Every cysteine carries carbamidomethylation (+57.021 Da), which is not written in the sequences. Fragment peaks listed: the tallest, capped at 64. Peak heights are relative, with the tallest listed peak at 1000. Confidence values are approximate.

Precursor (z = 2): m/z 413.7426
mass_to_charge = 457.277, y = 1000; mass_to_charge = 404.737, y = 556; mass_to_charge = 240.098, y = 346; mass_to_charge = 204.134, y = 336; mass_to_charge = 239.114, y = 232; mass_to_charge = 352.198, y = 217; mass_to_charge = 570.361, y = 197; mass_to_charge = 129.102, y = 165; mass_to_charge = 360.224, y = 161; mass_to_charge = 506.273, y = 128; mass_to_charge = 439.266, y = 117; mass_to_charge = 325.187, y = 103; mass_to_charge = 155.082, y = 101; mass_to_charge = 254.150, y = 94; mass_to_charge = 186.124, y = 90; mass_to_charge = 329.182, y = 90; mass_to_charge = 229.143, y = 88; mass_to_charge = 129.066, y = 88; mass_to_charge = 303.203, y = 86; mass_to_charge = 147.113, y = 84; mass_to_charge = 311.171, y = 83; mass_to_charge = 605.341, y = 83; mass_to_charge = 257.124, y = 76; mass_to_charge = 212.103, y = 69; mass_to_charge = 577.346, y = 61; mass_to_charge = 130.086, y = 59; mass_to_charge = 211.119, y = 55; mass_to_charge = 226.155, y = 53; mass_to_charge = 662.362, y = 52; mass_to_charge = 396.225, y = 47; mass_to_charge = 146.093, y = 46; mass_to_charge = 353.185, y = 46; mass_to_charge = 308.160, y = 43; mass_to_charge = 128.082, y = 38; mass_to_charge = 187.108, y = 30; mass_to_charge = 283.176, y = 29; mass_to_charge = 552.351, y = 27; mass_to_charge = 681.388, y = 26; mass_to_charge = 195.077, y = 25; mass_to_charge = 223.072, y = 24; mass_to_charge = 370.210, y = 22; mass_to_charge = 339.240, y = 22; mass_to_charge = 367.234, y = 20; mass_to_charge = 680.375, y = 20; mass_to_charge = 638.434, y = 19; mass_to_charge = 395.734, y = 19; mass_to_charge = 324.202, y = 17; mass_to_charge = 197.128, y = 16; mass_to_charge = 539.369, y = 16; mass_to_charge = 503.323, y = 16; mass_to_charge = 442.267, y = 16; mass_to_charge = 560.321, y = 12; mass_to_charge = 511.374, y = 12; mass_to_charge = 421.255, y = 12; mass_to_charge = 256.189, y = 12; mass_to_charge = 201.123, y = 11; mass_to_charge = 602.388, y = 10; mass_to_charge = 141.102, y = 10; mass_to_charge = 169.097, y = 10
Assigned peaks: [(457.277, "y5"), (404.737, "precursor-H2O(2+)"), (240.098, "b2-NH3"), (204.134, "y2"), (239.114, "b2-H2O"), (352.198, "b3-H2O"), (570.361, "y6"), (129.102, "y1-H2O"), (360.224, "y4"), (506.273, "b5-H2O"), (155.082, "internal PG"), (254.150, "internal PGV"), (186.124, "y2-H2O"), (229.143, "y5(2+)"), (303.203, "y3"), (147.113, "y1"), (311.171, "internal PGVG"), (605.341, "b6-H2O"), (257.124, "b2"), (130.086, "y1-NH3"), (662.362, "b7-H2O"), (396.225, "internal QIPG"), (353.185, "b3-NH3"), (187.108, "y2-NH3"), (681.388, "y7-NH3"), (370.210, "b3"), (367.234, "internal IPGV"), (680.375, "b7")]
Assignment: QQIPGVGK
Probability: 99%
Also possible: none in contention
Mods: none
Formula: C36H63N11O11
Mass error: -0.2 ppm
Bond coverage: 6 of 7
Protein match: Fanconi anemia core complex-associated protein 24 (FAAP24, Q9BTP7)
Precursor neutral mass: 825.471 Da
Residues whose order the peaks leave open: none

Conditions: Source species: Homo sapiens. MS/MS fragmentation: HCD.